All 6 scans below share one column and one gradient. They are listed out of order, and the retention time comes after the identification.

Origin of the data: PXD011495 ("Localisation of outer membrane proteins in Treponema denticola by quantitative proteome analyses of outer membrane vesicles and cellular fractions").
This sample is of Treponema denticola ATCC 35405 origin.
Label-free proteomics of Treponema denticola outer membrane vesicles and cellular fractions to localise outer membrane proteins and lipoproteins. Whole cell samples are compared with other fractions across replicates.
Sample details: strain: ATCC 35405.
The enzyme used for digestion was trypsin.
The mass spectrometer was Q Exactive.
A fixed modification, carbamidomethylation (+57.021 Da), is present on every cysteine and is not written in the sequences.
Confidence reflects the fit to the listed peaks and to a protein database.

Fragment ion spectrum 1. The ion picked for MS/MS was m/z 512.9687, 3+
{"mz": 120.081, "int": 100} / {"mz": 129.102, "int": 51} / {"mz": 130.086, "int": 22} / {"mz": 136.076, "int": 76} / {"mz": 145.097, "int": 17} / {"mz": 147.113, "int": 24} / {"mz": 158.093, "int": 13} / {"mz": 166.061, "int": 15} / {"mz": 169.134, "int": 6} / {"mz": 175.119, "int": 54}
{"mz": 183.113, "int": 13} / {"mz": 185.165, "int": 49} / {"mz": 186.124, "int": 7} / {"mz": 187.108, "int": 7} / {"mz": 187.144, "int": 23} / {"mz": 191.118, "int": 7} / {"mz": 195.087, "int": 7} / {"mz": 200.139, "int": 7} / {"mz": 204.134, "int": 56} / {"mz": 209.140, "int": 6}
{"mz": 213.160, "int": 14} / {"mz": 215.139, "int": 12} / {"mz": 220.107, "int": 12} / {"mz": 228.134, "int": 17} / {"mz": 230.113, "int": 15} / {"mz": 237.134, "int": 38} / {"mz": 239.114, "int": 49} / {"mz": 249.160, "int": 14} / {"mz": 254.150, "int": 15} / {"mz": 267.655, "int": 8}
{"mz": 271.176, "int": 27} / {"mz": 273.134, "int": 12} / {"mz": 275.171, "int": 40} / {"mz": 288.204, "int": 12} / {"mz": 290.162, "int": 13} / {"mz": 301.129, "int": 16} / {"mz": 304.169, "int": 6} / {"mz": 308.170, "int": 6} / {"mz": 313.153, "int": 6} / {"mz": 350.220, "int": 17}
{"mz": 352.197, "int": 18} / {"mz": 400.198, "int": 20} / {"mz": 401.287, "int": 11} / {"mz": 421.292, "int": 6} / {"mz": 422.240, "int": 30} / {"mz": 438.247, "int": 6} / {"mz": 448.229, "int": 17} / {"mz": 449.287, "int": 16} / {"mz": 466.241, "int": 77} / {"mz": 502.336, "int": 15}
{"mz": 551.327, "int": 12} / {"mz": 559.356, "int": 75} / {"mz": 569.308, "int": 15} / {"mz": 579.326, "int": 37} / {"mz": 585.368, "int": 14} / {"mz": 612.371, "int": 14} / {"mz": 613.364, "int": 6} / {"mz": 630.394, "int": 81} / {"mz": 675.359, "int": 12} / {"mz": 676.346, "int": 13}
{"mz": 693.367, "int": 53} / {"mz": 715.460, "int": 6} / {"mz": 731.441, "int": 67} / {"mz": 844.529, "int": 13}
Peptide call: HTINLNLTAGTLLR
Certainty: 99%
Competing matches: nothing close
Fragment matches:
  158.09 y1-NH3
  175.12 y1
  187.14 TI-CO internal
  200.14 IN-CO internal
  215.14 TI internal
  228.13 IN internal
  230.11 TAG internal
  239.11 b2
  271.18 y2-NH3
  288.20 y2
  352.20 b3
  401.29 y3
  438.25 a4
  448.23 b4-H2O
  466.24 b4
  502.34 y4
  551.33 a5
  559.36 y5
  579.33 b5
  613.36 y6-NH3
  630.39 y6
  675.36 b6-H2O
  676.35 b6-NH3
  693.37 b6
  731.44 y7
  844.53 y8
Probably mixed in: VIVHYINQFFAGK (3+, m/z 512.62): y1 147.11, y2 204.13, b2 213.16, y3 275.17, y4 422.24, b4 449.29, y5 569.31
Elution time: 70.6 minutes

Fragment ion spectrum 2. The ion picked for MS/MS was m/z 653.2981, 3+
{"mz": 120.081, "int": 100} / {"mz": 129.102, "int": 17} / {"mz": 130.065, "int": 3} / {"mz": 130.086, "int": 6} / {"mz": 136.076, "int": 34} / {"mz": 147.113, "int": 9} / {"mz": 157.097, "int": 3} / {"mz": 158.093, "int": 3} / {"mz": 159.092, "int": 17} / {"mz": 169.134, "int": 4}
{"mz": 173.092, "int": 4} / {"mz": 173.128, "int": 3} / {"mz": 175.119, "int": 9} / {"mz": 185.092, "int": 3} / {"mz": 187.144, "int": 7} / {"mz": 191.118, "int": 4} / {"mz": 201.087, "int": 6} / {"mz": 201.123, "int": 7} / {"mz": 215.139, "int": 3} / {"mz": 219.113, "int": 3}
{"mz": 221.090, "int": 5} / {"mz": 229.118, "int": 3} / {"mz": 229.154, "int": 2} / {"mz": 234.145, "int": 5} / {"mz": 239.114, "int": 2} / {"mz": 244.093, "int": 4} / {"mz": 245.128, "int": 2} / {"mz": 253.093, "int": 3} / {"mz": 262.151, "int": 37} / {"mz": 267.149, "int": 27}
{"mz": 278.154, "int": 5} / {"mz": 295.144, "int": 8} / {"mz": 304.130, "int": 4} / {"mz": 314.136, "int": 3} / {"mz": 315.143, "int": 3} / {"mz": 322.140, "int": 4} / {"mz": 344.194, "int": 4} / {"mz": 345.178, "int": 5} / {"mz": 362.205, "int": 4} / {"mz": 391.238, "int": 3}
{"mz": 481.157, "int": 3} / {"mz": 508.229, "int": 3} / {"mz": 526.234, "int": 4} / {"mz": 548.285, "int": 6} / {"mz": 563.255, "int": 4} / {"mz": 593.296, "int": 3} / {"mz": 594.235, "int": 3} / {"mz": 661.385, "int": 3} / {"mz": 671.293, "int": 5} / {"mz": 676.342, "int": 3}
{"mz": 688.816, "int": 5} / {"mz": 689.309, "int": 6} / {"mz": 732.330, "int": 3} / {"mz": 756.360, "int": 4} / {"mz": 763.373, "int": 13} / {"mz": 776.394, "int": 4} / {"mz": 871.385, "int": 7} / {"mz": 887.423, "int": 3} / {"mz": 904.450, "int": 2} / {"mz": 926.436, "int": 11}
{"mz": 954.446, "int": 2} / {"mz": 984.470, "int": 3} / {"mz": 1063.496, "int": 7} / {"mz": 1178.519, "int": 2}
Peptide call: FFAESPTDHYSIWDSR
Certainty: 99%
Competing matches: nothing close
Fragment matches:
  120.08 imm(F)
  136.08 imm(Y)
  157.10 SP-CO internal
  158.09 y1-NH3
  159.09 imm(W)
  173.09 AE-CO internal
  173.13 SI-CO internal
  175.12 y1
  185.09 SP internal
  191.12 FA-CO internal
  201.09 AE internal
  201.12 SI internal
  219.11 FA internal
  253.09 DH internal
  262.15 y2
  267.15 a2
  295.14 b2
  314.14 ESP internal
  563.26 y4
  676.34 y5
  688.82 y11 2+
  689.31 b12-H2O 2+
  732.33 y12 2+
  763.37 y6
  926.44 y7
  1063.50 y8
  1178.52 y9
Elution time: 67.8 minutes

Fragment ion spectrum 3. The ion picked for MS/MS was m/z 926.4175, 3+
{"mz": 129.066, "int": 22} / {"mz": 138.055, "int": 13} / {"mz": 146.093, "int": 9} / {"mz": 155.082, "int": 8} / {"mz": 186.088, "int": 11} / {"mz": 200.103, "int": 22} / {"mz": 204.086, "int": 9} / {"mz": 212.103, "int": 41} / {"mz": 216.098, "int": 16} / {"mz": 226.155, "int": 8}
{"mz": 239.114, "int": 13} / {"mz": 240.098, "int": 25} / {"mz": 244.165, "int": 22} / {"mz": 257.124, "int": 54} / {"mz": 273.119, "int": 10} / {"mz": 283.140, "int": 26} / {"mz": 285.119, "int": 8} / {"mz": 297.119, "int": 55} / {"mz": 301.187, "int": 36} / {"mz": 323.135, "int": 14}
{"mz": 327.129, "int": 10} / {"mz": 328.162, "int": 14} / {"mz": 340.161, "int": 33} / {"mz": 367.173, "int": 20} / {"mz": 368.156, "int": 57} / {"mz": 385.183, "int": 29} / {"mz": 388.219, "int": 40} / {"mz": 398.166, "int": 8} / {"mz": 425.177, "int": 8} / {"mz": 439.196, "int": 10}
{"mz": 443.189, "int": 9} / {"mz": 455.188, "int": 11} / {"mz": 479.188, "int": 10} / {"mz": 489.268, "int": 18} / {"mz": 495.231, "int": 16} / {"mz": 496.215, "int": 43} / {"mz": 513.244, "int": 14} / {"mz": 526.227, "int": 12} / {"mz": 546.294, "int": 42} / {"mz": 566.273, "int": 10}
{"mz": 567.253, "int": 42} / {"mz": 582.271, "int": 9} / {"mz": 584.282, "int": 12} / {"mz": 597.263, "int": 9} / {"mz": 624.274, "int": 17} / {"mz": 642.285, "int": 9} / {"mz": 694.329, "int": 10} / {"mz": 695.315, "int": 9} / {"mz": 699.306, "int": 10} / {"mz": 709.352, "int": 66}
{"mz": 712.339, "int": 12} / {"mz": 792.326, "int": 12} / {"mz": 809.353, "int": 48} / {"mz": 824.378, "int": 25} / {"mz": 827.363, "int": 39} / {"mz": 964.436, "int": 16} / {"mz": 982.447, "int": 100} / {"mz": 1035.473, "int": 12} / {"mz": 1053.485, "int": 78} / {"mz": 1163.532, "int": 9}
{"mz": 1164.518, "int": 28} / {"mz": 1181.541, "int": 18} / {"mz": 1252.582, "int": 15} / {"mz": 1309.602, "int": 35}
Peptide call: QQGAQAGADPNAGSSQGAQAGTDYGTSGPK
Certainty: 99%
Competing matches: nothing close
Fragment matches:
  129.07 GA internal
  155.08 GP internal
  186.09 QG internal
  200.10 AQ internal
  212.10 PN internal
  216.10 SQ internal
  226.16 y2-H2O
  239.11 b2-H2O
  240.10 b2-NH3
  244.17 y2
  257.12 b2
  273.12 SQG internal
  283.14 PNA internal
  297.12 b3-NH3
  301.19 y3
  327.13 DPN internal
  328.16 GAQA internal
  340.16 PNAG internal
  367.17 b4-H2O
  368.16 b4-NH3
  385.18 b4
  388.22 y4
  398.17 ADPN internal
  489.27 y5
  495.23 b5-H2O
  496.22 b5-NH3
  513.24 b5
  546.29 y6
  566.27 b6-H2O
  567.25 b6-NH3
  582.27 y12-H2O 2+
  584.28 b6
  624.27 b7-NH3
  694.33 b8-H2O
  695.32 b8-NH3
  709.35 y7
  712.34 b8
  809.35 b9-H2O
  824.38 y8
  827.36 b9
  964.44 y10-H2O
  982.45 y10
  1035.47 y11-H2O
  1053.49 y11
  1163.53 y12-H2O
  1164.52 y12-NH3
  1181.54 y12
  1252.58 y13
  1309.60 y14
Elution time: 31.9 minutes

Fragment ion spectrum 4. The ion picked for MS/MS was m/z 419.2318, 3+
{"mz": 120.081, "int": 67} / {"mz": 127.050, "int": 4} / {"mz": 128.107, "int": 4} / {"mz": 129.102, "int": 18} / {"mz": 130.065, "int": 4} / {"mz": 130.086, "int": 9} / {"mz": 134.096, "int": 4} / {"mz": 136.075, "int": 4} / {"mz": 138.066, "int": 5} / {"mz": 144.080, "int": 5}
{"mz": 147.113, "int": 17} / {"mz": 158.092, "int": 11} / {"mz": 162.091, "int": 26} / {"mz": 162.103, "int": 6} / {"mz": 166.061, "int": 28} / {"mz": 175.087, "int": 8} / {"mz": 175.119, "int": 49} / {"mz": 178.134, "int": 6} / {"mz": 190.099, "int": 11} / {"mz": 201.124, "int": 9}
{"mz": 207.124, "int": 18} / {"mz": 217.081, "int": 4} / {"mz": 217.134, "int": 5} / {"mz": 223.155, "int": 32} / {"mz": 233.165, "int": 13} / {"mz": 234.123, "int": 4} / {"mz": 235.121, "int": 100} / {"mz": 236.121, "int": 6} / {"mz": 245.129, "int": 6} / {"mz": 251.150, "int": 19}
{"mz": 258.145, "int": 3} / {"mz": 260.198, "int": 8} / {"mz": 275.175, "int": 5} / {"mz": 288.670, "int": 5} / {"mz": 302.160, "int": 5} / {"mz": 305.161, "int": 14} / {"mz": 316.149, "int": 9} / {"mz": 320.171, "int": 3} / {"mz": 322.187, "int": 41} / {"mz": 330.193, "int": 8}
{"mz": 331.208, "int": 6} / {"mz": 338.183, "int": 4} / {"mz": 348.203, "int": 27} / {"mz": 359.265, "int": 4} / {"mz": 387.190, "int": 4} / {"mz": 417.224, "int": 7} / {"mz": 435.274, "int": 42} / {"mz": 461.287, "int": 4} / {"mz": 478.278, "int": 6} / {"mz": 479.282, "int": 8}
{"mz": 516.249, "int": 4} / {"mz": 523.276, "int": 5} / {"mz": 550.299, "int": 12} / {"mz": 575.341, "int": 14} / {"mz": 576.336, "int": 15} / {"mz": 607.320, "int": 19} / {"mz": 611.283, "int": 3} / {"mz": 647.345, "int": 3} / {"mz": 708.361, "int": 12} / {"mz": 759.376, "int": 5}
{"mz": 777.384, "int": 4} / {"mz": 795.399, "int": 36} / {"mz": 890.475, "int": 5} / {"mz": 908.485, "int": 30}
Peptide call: IPHISTGDLFR
Certainty: 99%
Competing matches: nothing close
Fragment matches:
  120.08 imm(F)
  158.09 y1-NH3
  175.12 y1
  201.12 IS internal
  207.12 PH-CO internal
  223.16 HI-CO internal
  235.12 PH internal
  251.15 HI internal
  305.16 y2-NH3
  320.17 HIS-H2O internal
  322.19 y2
  330.19 b3-H2O
  338.18 HIS internal
  348.20 b3
  387.19 TGDL internal
  435.27 y3
  461.29 b4
  523.28 y9 2+
  550.30 y4
  607.32 y5
  708.36 y6
  777.38 y7-H2O
  795.40 y7
  890.48 y8-H2O
  908.49 y8
Elution time: 62.9 minutes

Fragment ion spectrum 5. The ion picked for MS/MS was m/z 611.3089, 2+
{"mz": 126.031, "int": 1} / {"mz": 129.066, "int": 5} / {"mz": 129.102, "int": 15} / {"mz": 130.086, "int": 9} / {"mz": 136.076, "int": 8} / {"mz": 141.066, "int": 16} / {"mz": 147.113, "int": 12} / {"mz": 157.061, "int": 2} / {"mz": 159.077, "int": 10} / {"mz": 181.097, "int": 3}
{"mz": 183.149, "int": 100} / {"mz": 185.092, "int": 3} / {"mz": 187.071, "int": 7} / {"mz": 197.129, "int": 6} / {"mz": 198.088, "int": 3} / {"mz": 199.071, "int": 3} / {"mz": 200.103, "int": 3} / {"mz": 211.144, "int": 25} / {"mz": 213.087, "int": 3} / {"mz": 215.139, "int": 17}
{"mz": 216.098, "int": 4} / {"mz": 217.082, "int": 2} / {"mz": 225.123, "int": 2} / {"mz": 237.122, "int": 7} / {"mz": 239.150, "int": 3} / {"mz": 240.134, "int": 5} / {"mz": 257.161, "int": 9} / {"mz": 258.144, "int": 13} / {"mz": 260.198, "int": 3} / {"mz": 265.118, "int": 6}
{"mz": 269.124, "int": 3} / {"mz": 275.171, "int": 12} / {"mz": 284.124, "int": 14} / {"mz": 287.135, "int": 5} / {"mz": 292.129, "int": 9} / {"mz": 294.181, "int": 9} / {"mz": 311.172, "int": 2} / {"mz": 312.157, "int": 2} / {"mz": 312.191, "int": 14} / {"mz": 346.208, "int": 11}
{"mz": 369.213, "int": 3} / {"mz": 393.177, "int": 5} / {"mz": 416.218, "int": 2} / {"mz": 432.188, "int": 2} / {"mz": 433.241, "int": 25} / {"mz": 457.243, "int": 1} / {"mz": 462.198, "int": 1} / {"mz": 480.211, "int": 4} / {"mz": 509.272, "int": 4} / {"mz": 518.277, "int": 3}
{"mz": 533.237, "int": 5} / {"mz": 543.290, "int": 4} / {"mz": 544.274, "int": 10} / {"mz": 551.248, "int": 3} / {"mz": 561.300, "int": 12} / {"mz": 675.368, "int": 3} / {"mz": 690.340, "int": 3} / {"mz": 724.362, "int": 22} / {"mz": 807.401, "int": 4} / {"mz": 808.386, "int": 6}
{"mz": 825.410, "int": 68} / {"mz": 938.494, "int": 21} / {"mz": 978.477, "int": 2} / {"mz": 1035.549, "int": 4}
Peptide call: ADPITYQSAQK
Certainty: 99%
Competing matches: nothing close
Fragment matches:
  129.10 y1-H2O
  130.09 y1-NH3
  136.08 imm(Y)
  147.11 y1
  159.08 a2
  183.15 PI-CO internal
  185.09 DP-CO internal
  187.07 b2
  197.13 IT-H2O internal
  198.09 QS-H2O internal
  200.10 AQ internal
  211.14 PI internal
  213.09 DP internal
  215.14 IT internal
  216.10 QS internal
  237.12 TY-CO internal
  257.16 y2-H2O
  258.14 y2-NH3
  265.12 TY internal
  269.12 QSA-H2O internal
  275.17 y2
  284.12 b3
  287.14 QSA internal
  292.13 YQ internal
  294.18 PIT-H2O internal
  312.19 PIT internal
  346.21 y3
  393.18 TYQ internal
  416.22 y4-NH3
  433.24 y4
  480.21 TYQS internal
  509.27 y9-H2O 2+
  518.28 y9 2+
  543.29 y5-H2O
  544.27 y5-NH3
  561.30 y5
  724.36 y6
  807.40 y7-H2O
  808.39 y7-NH3
  825.41 y7
  938.49 y8
  1035.55 y9
Elution time: 31.3 minutes

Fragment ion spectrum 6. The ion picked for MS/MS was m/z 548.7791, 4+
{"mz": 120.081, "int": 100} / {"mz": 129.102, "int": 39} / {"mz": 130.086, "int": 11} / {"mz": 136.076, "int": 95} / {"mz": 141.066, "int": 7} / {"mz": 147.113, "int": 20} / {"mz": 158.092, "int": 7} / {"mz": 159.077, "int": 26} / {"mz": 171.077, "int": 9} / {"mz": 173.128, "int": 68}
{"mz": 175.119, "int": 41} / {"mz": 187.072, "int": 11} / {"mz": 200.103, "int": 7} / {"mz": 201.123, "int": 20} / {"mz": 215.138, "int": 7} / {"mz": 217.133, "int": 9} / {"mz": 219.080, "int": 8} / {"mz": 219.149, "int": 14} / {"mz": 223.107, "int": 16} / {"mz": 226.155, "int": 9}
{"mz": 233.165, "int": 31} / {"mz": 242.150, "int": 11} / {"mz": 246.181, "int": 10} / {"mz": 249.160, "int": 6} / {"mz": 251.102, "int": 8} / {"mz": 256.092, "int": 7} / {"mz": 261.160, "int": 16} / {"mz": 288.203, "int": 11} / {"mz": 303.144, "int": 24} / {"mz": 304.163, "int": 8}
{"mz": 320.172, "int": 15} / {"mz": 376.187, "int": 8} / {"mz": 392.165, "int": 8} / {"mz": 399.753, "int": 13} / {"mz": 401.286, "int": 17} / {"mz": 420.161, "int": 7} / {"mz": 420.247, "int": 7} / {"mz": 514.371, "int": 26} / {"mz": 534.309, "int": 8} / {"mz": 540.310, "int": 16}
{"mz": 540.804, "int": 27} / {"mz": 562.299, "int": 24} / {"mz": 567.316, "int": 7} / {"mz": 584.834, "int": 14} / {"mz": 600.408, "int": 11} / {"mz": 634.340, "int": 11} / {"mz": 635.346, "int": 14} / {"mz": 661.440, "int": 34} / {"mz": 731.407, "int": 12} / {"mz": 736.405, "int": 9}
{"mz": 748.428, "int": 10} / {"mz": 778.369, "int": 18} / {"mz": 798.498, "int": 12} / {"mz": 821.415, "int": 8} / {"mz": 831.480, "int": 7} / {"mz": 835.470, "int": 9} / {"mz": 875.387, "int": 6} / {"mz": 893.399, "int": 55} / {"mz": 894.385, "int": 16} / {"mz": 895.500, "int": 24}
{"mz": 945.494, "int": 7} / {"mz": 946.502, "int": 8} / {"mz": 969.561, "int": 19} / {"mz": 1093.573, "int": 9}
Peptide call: YRLETDDMAQGNHFLLLR
Certainty: 99%
Competing matches: nothing close
Fragment matches:
  120.08 imm(F)
  136.08 imm(Y)
  158.09 y1-NH3
  175.12 y1
  200.10 AQ internal
  217.13 b3 2+
  233.17 FL-CO internal
  261.16 FL internal
  288.20 y2
  303.14 b2-NH3
  320.17 b2
  399.75 y6 2+
  401.29 y3
  514.37 y4
  540.80 y9-NH3 2+
  562.30 b4
  584.83 y10 2+
  661.44 y5
  778.37 b6
  798.50 y6
  875.39 b7-H2O
  893.40 b7
  969.56 y8
Elution time: 68.4 minutes